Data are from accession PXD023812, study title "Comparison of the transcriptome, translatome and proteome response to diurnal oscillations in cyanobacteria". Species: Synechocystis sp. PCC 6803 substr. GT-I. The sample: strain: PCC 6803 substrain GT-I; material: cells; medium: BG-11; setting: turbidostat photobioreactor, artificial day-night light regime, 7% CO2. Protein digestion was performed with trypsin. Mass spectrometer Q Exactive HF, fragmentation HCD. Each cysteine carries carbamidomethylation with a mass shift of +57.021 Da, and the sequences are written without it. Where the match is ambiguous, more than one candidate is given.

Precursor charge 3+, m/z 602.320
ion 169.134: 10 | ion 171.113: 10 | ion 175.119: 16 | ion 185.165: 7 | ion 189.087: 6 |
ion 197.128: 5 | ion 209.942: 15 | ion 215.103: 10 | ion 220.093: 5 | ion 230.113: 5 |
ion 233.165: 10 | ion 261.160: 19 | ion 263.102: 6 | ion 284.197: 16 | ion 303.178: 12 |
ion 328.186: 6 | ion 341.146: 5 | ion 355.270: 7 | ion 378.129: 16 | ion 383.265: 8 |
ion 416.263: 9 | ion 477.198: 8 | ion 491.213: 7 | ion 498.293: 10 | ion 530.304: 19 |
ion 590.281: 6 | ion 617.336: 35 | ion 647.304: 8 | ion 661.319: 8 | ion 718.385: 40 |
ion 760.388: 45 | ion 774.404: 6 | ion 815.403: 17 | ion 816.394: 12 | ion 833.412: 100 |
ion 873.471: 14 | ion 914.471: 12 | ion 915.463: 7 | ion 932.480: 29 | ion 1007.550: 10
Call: IGLVDFDIVDTSNLQR (0.99)
Mods: none
Calculated monoisotopic mass: 1803.9367 Da
Backbone bonds with an ion: 13 of 15
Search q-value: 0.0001
Source protein: Probable adenylyltransferase/sulfurtransferase MoeZ (moeB, P74344)
Organism: Synechocystis sp.
Neutral mass: 1803.938 Da
Residues whose order the peaks leave open: I1-G2, F6-D7
What each peak is:
ion 169.134: 10 = unknown | ion 171.113: 10 = b2 | ion 175.119: 16 = y1 | ion 185.165: 7 = unknown | ion 189.087: 6 = internal-TS |
ion 197.128: 5 = unknown | ion 209.942: 15 = unknown | ion 215.103: 10 = internal-VD | ion 220.093: 5 = unknown | ion 230.113: 5 = unknown |
ion 233.165: 10 = unknown | ion 261.160: 19 = unknown | ion 263.102: 6 = internal-DF | ion 284.197: 16 = b3 | ion 303.178: 12 = y2 |
ion 328.186: 6 = internal-LVD | ion 341.146: 5 = unknown | ion 355.270: 7 = a4 | ion 378.129: 16 = internal-DFD | ion 383.265: 8 = b4 |
ion 416.263: 9 = y3 | ion 477.198: 8 = internal-VDFD | ion 491.213: 7 = internal-DFDI | ion 498.293: 10 = b5 | ion 530.304: 19 = y4 |
ion 590.281: 6 = unknown | ion 617.336: 35 = y5 | ion 647.304: 8 = unknown | ion 661.319: 8 = unknown | ion 718.385: 40 = y6 |
ion 760.388: 45 = b7 | ion 774.404: 6 = unknown | ion 815.403: 17 = y7-H2O | ion 816.394: 12 = unknown | ion 833.412: 100 = y7 |
ion 873.471: 14 = b8 | ion 914.471: 12 = y8-H2O | ion 915.463: 7 = unknown | ion 932.480: 29 = y8 | ion 1007.550: 10 = unknown